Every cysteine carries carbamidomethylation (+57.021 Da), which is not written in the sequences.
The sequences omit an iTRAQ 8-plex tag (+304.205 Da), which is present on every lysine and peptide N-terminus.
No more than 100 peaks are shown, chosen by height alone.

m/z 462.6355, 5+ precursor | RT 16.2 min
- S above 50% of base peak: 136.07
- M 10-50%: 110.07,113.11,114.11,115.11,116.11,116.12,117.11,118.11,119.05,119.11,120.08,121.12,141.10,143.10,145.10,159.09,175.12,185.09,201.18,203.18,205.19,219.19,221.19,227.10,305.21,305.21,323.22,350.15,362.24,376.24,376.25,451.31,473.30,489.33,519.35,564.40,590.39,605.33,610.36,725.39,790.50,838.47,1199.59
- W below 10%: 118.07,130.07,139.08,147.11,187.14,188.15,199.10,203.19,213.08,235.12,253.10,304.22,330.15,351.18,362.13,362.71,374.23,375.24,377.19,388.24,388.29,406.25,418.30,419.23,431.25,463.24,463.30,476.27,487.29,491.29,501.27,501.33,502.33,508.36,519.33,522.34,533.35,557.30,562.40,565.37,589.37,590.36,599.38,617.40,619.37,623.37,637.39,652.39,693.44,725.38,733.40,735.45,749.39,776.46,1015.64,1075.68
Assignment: APHDLYESYYNSNK - 0.99
Mods: only the fixed ones; Elemental formula: C90[13C]14H153N25[15N]2O32; Precursor mass error: -7.5 ppm; Intensity explained: 41%; Backbone bonds with an ion: 9 of 13; Measured neutral mass: 2308.141 Da
Peak identities: imm. H at 110.07 | tag reporter at 113.11 | tag reporter at 114.11 | tag reporter at 115.11 | tag reporter at 116.11 | tag reporter at 116.12 | tag reporter at 117.11 | tag reporter at 118.11 | tag reporter at 119.11 | tag reporter at 121.12 | imm. Y at 136.07 | b1 at 376.25 | y1 at 451.31 | b2 at 473.30 | b6(2+) at 501.27 | y2 at 565.37 | b3 at 610.36 | y3 at 652.39 | b4 at 725.39 | b5 at 838.47 | b8-H2O at 1199.59

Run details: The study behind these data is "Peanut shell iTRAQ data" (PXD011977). Organism(s): Arachis hypogaea. Recorded for this sample: run type: fraction series; material: shell; extract: high-pH reversed-phase peptide fraction; itraq channels: mixed treatment conditions. The peptides come from proteins digested with trypsin. Data were collected on TripleTOF 5600.